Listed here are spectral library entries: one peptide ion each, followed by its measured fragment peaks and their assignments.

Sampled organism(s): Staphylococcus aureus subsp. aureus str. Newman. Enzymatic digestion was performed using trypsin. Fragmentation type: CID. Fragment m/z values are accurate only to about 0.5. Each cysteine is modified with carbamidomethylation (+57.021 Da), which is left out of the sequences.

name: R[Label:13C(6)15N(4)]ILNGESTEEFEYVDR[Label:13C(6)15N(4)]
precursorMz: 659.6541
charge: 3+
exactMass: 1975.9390
mz: [300.2, 399.2, 496.7, 497.3, 512.4, 538.4, 543.5, 549.4, 552.6, 559.4, 562.2, 568.8, 570.2, 603.0, 613.7, 622.2, 623.4, 624.4, 625.4, 629.8, 632.8, 635.1, 637.2, 638.1, 639.0, 641.6, 642.5, 643.9, 645.0, 647.8, 650.6, 651.4, 691.4, 693.5, 694.7, 699.6, 700.6, 707.8, 708.6, 751.5, 752.5, 763.5, 780.6, 781.7, 783.2, 784.1, 790.2, 802.8, 819.9, 838.5, 839.4, 840.2, 847.6, 865.8, 867.0, 876.4, 877.3, 889.4, 890.2, 897.1, 922.7, 946.6, 967.6, 1139.8]
abundance: [166, 177, 209, 149, 191, 127, 195, 188, 148, 382, 794, 138, 285, 130, 177, 136, 174, 210, 128, 179, 186, 278, 138, 145, 147, 731, 563, 698, 246, 999, 824, 154, 550, 141, 163, 230, 207, 244, 463, 174, 168, 137, 158, 238, 233, 150, 389, 177, 175, 522, 347, 240, 254, 176, 151, 390, 168, 319, 203, 408, 142, 185, 218, 125]
label: ["y2", "y3", null, null, null, null, null, null, null, null, "y4", null, "b10++", null, null, null, null, null, null, null, null, null, null, null, null, null, null, "b11++", null, null, null, null, "y5", "b6", null, null, null, null, "b12++", null, null, "b7-NH3", "b7", null, null, null, "b13++", null, null, "y6", null, null, null, null, null, null, null, null, null, "b15++", null, null, "y7", "b10"]
Assignment confidence: 99%

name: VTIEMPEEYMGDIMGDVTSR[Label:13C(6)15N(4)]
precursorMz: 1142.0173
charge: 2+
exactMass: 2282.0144
mz: [373.2, 425.2, 443.3, 472.4, 475.3, 481.4, 498.3, 556.3, 557.4, 574.4, 587.5, 644.3, 774.5, 775.5, 776.4, 855.6, 888.6, 911.6, 921.1, 930.3, 953.5, 980.2, 985.4, 986.1, 1003.5, 1042.3, 1060.5, 1061.6, 1074.7, 1075.5, 1092.6, 1093.4, 1125.6, 1191.6, 1192.6, 1205.8, 1223.6, 1224.6, 1354.1, 1354.7, 1355.8, 1396.1, 1396.9, 1483.7, 1484.7, 1490.7, 1491.7, 1508.8, 1509.8, 1612.7, 1621.7, 1622.9, 1639.8, 1640.8, 1691.9, 1692.9, 1709.8, 1710.8, 1711.5, 1812.8, 1840.8, 1841.9, 1911.0, 1911.9]
abundance: [31, 49, 61, 94, 28, 31, 32, 83, 28, 53, 47, 221, 30, 287, 46, 270, 168, 34, 330, 44, 30, 26, 32, 47, 104, 112, 424, 142, 62, 30, 74, 31, 27, 341, 89, 76, 62, 31, 40, 282, 141, 68, 28, 100, 47, 30, 39, 72, 32, 43, 58, 34, 75, 56, 28, 31, 999, 575, 44, 34, 112, 114, 42, 34]
label: ["y3", "b4-H2O", "b4", "y4", null, null, null, "b5-H2O", null, "b5", "y5", "y6", null, "y7", "y7 M+1", "y15++", "y8", "b8-H2O", "y16++", null, null, null, null, null, "y9", "y18++", "y10", "y10 M+1", "b9-H2O", "b9-H2O M+1", "b9", "b9 M+1", null, "y11", "y11 M+1", null, "b10", "b10 M+1", null, "y12", "y12 M+1", null, null, "y13", "y13 M+1", "b13-H2O", "b13-NH3", "b13", "b13 M+1", "y14", "b14-H2O", null, "b14", "b14 M+1", "y15-H2O", null, "y15", "y15 M+1", null, null, "y16", "y16 M+1", "b17", "b17 M+1"]
Assignment confidence: 99%

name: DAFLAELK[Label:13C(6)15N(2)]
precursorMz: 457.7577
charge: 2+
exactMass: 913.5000
mz: [141.0, 159.0, 162.2, 187.1, 240.1, 268.2, 274.1, 275.2, 288.2, 289.1, 303.2, 316.2, 334.1, 342.3, 360.1, 364.7, 396.2, 397.3, 400.2, 401.3, 402.2, 405.3, 409.2, 410.6, 413.4, 414.3, 419.2, 420.1, 422.3, 426.3, 427.5, 429.1, 430.3, 439.3, 440.2, 441.3, 442.5, 445.8, 447.2, 448.6, 467.4, 468.3, 500.3, 501.2, 506.1, 506.8, 508.9, 518.3, 526.6, 534.9, 536.1, 549.5, 558.2, 560.8, 565.4, 580.4, 581.4, 582.5, 629.4, 647.3, 703.4, 727.6, 728.5, 760.3]
abundance: [24, 107, 19, 182, 19, 94, 21, 34, 47, 110, 23, 34, 290, 22, 19, 293, 20, 96, 56, 20, 18, 28, 20, 18, 37, 25, 20, 30, 24, 23, 17, 67, 21, 90, 125, 38, 24, 20, 220, 219, 44, 560, 67, 18, 18, 18, 17, 53, 21, 193, 18, 25, 22, 18, 48, 74, 742, 20, 58, 60, 17, 84, 999, 47]
label: [null, "a2", null, "b2", null, "y2", null, null, null, null, null, "b3-H2O", "b3", null, null, "y6++", null, "y3", "y7++", null, null, null, null, null, null, null, null, null, null, null, null, "b4-H2O", null, null, null, null, null, null, "b4", "precursor-H2O++", null, "y4", "b5-H2O", "b5-H2O M+1", null, null, null, "b5", null, null, null, null, null, null, null, null, "y5", "y5 M+1", "b6-H2O", "b6", null, null, "y6", null]
Assignment confidence: 99%

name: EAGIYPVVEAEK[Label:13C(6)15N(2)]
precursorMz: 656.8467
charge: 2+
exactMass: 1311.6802
mz: [232.2, 296.0, 325.2, 343.3, 353.1, 371.2, 427.3, 442.4, 443.3, 444.4, 471.7, 478.3, 484.3, 488.3, 496.5, 499.4, 506.3, 514.2, 516.3, 534.3, 549.9, 580.6, 581.6, 583.5, 590.4, 591.4, 606.5, 614.1, 618.3, 624.8, 629.5, 633.1, 634.1, 638.7, 639.5, 642.0, 644.6, 647.7, 681.6, 682.6, 684.5, 689.2, 719.4, 735.5, 736.5, 745.3, 770.9, 778.5, 779.5, 799.5, 852.2, 863.1, 871.0, 872.2, 898.7, 899.7, 900.8, 920.9, 941.7, 942.6, 943.3, 999.6, 1081.8, 1112.7]
abundance: [24, 24, 194, 43, 169, 63, 29, 32, 38, 55, 108, 61, 41, 68, 27, 69, 43, 44, 176, 89, 42, 38, 36, 33, 80, 37, 39, 182, 44, 47, 55, 56, 24, 85, 36, 30, 77, 103, 25, 26, 80, 66, 57, 26, 35, 29, 25, 126, 999, 159, 40, 32, 30, 187, 77, 28, 119, 36, 91, 660, 36, 62, 30, 65]
label: [null, null, null, "a4", "b4-H2O", "b4", null, null, null, null, "y8++", null, "y4", null, null, null, "a5", null, "b5-H2O", "b5", null, null, null, null, null, null, null, null, null, null, null, null, null, null, null, null, null, "precursor-H2O++", null, "y6", null, null, null, null, null, null, null, null, "y7", null, null, null, null, null, null, null, null, null, null, "y8", null, null, null, "y10"]
Assignment confidence: 99%

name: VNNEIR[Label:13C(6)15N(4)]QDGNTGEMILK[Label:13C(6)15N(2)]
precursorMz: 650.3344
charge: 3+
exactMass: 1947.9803
mz: [214.2, 440.4, 448.5, 457.3, 477.1, 490.2, 518.7, 556.8, 567.1, 568.0, 570.4, 576.0, 577.2, 606.3, 609.1, 611.6, 617.6, 618.5, 626.5, 627.5, 632.9, 634.0, 635.4, 637.7, 638.8, 639.5, 640.8, 641.8, 676.5, 681.4, 682.1, 690.3, 691.0, 698.5, 699.5, 719.5, 738.2, 746.9, 747.7, 776.4, 785.2, 799.5, 802.4, 803.2, 811.5, 812.1, 832.8, 841.6, 850.6, 859.8, 860.8, 868.6, 880.7, 897.8, 905.7, 907.3, 908.5, 913.7, 916.9, 922.3, 925.8, 931.2, 970.7, 979.7]
abundance: [52, 38, 25, 68, 30, 45, 36, 24, 44, 41, 45, 62, 25, 26, 43, 64, 161, 43, 170, 55, 276, 45, 25, 74, 999, 36, 33, 103, 26, 70, 59, 258, 53, 226, 28, 30, 167, 412, 73, 28, 30, 170, 43, 41, 198, 50, 46, 52, 29, 383, 59, 995, 48, 37, 26, 28, 30, 58, 99, 85, 238, 170, 52, 26]
label: ["b2", null, null, null, null, null, null, null, null, null, "b5", "b10++", null, null, null, null, "b11-H2O++ or y16+++", null, "b11++", null, null, null, null, null, null, null, null, null, null, null, null, "y12++", null, "y6", "y6 M+1", null, "y13-H2O++", "y13++", null, null, null, "y7", null, null, "y14++", null, null, "b15++", null, "y15-H2O++", null, "y15++", null, null, null, null, null, "y8", "y16-H2O++ or y16-NH3++", null, "y16++", null, "y9", "b8"]
Assignment confidence: 99%

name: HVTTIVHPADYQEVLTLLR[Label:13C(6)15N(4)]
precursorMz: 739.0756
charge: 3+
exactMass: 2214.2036
mz: [237.1, 394.9, 512.4, 524.5, 534.5, 536.3, 537.0, 552.4, 604.0, 617.8, 625.5, 626.6, 633.4, 651.5, 652.6, 673.1, 682.3, 705.7, 714.6, 721.6, 724.3, 725.6, 727.5, 730.0, 752.7, 760.6, 770.5, 771.7, 773.7, 774.5, 782.9, 787.5, 788.6, 789.6, 792.7, 796.3, 832.8, 835.6, 836.9, 852.7, 853.7, 876.4, 889.4, 903.1, 939.6, 950.6, 959.1, 974.3, 981.5, 982.5, 986.3, 990.3, 991.2, 1031.0, 1039.9, 1144.8, 1145.9, 1259.9, 1330.9, 1331.9, 1426.9, 1427.9, 1429.0, 1565.0]
abundance: [49, 72, 24, 24, 25, 38, 36, 51, 26, 38, 42, 31, 32, 73, 34, 28, 40, 30, 399, 24, 48, 17, 55, 28, 19, 37, 66, 25, 22, 27, 49, 21, 107, 28, 18, 37, 20, 22, 32, 27, 69, 18, 32, 17, 58, 29, 18, 18, 140, 22, 26, 999, 32, 43, 189, 53, 35, 51, 22, 17, 19, 124, 57, 17]
label: ["b2", "b7++", "y4", null, "b5-H2O", "b10++", null, "b5", null, null, "y5", null, "b6-H2O", "b6", "b6 M+1", null, null, null, "y12++", null, null, null, null, null, null, "a7", "b7-H2O", null, null, null, null, null, "b7", "b7 M+1", null, "b14++", null, "y7-H2O", null, "b15++", "y7", null, "y15++", null, "y16++", null, null, null, null, null, null, "y17++", null, null, "y18++", "y9", "y9 M+1", "y10", "y11", "y11 M+1", null, "y12", "y12 M+1", "y13"]
Assignment confidence: 99%